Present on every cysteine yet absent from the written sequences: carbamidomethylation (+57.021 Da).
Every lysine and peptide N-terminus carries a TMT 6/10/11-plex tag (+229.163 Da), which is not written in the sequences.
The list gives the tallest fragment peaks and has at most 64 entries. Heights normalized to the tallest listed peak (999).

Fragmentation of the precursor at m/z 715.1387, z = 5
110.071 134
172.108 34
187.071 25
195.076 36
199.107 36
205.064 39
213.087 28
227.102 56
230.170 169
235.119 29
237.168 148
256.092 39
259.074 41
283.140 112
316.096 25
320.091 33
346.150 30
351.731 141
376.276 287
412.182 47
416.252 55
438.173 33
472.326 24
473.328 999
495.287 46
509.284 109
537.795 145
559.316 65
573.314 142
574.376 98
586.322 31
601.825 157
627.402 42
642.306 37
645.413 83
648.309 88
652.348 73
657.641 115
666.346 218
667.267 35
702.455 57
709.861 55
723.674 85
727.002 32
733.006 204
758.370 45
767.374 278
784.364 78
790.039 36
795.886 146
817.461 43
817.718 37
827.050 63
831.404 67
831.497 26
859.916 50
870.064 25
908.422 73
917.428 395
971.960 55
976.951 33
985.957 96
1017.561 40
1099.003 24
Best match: KDEGEGAGESDGAGDHPEPGQEM[Oxidation]GDATPK (firm, 99%)
Modifications: oxidation on M23; Precursor mass error: -1.5 ppm; Backbone bonds with an ion: 23 of 28; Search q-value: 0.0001; Order not fixed by the main ion series: K1-D2, G4-E5, P17-E18, P19-G20, G24-D25
Peak assignments:
110.071 → immonium H
187.071 → int(EG)
199.107 → int(TP)
205.064 → int(M[Oxidation]G)
227.102 → int(PE)
230.170 → intact tag
235.119 → int(HP)
237.168 → y2++
283.140 → int(PGQ)
320.091 → int(M[Oxidation]GD)
351.731 → b2++
376.276 → y1
412.182 → int(EPGQ)
416.252 → b3++
473.328 → y2
509.284 → b5++
537.795 → b6++
573.314 → b7++
574.376 → y3
601.825 → b8++
627.402 → y4-H2O
645.413 → y4
657.641 → b16+++
666.346 → b9++
702.455 → b2
709.861 → b10++
733.006 → b18+++
758.370 → b11-H2O++
767.374 → b11++
784.364 → b20+++
795.886 → b12++
817.461 → y6
827.050 → b21+++
831.404 → b13++
831.497 → b3
859.916 → b14++
870.064 → b22+++
908.422 → b15-H2O++
917.428 → b15++
976.951 → b16-H2O++
985.957 → b16++
1017.561 → b5
1099.003 → b18++

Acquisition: The specimen is from Sus scrofa domesticus. The sample: material: lung tissue; tmt mix: control and hydrogen sulfide inhalation lung samples; fraction: fraction 4. Protein cleavage by trypsin. MS2 spectra: HCD, acquired on Orbitrap Fusion Lumos.